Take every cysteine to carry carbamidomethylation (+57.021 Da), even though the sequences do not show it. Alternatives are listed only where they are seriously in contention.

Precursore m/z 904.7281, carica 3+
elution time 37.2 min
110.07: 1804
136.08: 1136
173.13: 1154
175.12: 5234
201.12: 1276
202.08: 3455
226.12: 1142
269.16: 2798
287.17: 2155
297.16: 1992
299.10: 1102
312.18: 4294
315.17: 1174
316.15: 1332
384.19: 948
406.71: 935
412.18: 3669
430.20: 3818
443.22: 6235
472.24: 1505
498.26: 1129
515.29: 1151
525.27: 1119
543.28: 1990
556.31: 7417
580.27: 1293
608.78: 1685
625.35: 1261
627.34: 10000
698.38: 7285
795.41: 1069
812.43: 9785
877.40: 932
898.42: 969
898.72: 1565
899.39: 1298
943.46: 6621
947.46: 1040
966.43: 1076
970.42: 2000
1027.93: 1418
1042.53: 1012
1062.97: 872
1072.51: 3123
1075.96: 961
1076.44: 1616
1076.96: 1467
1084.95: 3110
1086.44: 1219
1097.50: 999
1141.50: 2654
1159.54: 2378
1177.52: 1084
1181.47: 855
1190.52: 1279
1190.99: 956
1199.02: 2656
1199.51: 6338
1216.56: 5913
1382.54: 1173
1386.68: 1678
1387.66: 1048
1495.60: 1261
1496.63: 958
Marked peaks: 175.12 [y1 +R], 312.18 [y2 +H], 443.22 [y3 +M], 556.31 [y4 +L], 627.34 [y5 +A], 698.38 [y6 +A], 812.43 [y7 +N], 406.71 [y7(2+)], 943.46 [y8 +M], 472.24 [y8(2+)], 1072.51 [y9 +E], 1159.54 [y10 +S], 580.27 [y10(2+)], 1216.56 [y11 +G], 608.78 [y11(2+)], 173.13 [SL-CO internal], 201.12 [SL internal], 315.17 [GLGS internal], 316.15 [SLD internal], 110.07 [imm. H]
Likeliest peptide: (+42.01)-GGSLDINDGHCGTGLGSEMNAALMHR, 90%
Mods: acetylation on the N-terminus
Elemental formula: C108H174N36O40S3
Backbone bonds with an ion: 11 of 25
Source protein: GRB2-related adapter protein 2 (GRAP2, O75791)
Protein positions: 234-259

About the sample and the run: Sample origin: Homo sapiens. For digestion, trypsin was used. Fragmentation = HCD.